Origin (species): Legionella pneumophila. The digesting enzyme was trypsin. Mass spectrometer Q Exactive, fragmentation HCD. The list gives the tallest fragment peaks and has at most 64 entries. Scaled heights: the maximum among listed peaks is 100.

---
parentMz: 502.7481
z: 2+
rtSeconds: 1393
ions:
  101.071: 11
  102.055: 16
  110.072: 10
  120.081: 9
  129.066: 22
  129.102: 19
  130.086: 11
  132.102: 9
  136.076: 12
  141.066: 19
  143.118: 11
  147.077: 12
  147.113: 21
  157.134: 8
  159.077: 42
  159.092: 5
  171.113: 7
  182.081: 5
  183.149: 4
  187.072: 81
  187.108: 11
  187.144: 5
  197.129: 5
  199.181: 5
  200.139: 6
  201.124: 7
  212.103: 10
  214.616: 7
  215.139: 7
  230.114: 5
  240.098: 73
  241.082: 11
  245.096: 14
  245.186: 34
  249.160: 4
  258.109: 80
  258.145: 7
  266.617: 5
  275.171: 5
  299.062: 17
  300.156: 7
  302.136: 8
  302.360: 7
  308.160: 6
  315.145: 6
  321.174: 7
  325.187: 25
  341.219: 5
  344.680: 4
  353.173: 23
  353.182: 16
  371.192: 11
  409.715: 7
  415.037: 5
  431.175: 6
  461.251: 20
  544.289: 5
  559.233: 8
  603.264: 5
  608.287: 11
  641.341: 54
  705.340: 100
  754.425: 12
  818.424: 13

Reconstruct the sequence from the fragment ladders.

Charge 2+ and m/z 502.7481 put the neutral mass of the precursor at 1003.482 Da.

From the C-terminus, the y series, with water plus one proton (19.018) as its origin:
y1 147.113: +128.095 = K
y2 275.171: +128.058 = Q
y3 461.251: +186.080 = W
y4 608.287: +147.036 = M(+15.99)
y5 705.340: +97.053 = P
y6 818.424: +113.084 = L/I
Whole peptide (MH+) minus the last y ion: 186.06 = perhaps W, or A + D, or E + G (order unknown)

Starting from a proton (1.007), the b series reads from the N-terminus:
b 187.072: +186.065 = perhaps W, or A + D, or E + G (order unknown)
b 300.156: +113.084 = L/I

Combined: [gap 186.065]LPM[+15.9949]WQK. These steps give only the mass of each gap. Each L may be isoleucine.

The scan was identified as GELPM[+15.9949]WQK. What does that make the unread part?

186.065 = GE (calculated 186.064)
Peptide mass: 1003.480 Da (calculated).

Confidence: confident
Fragment matches: 147.11 [y1]; 275.17 [y2]; 461.25 [y3]; 608.29 [y4]; 705.34 [y5]; 353.17 [y5(2+)]; 818.42 [y6]; 409.72 [y6(2+)]; 187.07 [b2]; 300.16 [b3]; 129.10 [y1-H2O]; 130.09 [y1-NH3]; 258.15 [y2-NH3]; 544.29 [y4-CH4SO]; 641.34 [y5-CH4SO]; 321.17 [y5-CH4SO(2+)]; 754.43 [y6-CH4SO]; 159.08 [a2]; 431.18 [internal-PM[+15.9949]W]; 559.23 [internal-PM[+15.9949]WQ]; 101.07 [immonium Q]; 102.06 [immonium E]; 159.09 [immonium W]